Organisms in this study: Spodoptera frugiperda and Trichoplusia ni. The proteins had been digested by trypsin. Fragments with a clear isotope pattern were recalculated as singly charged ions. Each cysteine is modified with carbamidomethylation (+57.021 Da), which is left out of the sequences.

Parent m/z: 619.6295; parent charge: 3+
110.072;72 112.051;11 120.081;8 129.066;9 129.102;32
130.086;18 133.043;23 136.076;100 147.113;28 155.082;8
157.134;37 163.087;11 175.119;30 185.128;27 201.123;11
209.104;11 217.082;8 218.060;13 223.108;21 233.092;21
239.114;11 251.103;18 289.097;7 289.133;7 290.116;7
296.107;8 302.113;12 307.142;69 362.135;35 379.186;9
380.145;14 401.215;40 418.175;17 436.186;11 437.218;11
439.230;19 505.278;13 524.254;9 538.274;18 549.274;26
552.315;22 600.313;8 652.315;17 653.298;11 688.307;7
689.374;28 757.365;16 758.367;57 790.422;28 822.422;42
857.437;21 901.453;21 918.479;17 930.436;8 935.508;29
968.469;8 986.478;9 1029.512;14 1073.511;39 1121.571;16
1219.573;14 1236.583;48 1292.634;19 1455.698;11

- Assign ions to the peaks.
  y1	175.119
y3	401.215
y4	538.274
y5	652.315
y7	822.422
y8	935.508
y10	1121.571
y12	1292.634
y13	1455.698
b2	185.128
y8-NH3	918.479
a2	157.134
internal AGC	289.097
H immonium	110.072
C(cam) immonium	133.043
Y immonium	136.076

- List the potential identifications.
  LAGCYGNGELGINHPER, probability 0.99

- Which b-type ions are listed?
  b2.